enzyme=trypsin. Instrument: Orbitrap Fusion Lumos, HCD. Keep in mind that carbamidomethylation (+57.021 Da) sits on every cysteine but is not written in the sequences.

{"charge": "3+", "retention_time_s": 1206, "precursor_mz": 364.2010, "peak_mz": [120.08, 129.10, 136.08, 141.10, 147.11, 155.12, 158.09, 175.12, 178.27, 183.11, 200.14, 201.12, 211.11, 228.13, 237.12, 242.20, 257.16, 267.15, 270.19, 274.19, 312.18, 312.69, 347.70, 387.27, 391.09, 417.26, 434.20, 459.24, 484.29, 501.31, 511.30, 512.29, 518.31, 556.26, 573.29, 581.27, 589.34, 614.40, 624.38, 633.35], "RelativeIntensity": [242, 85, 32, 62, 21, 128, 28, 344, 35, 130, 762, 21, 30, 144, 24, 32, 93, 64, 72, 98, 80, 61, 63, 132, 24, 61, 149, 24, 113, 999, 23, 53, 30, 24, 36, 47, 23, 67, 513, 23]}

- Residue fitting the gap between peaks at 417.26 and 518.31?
  A gap of 101.05 fits threonine (T), residue mass 101.05.

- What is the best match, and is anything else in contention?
  RLFTNFHR - almost certain, 99%

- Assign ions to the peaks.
  120.08 (imm F) | 158.09 (y1-NH3) | 175.12 (y1) | 242.20 (a2) | 270.19 (b2) | 312.18 (y2) | 417.26 (b3) | 459.24 (y3) | 518.31 (b4) | 556.26 (y4-NH3) | 573.29 (y4)

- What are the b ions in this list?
  b2, b3 and b4.

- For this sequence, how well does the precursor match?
  That is an error of -1.9 ppm, since the calculated m/z is 364.2017.

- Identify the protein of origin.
  Phosphatidylinositol transfer protein alpha isoform (Pitpna, P53810), residues 220 to 227.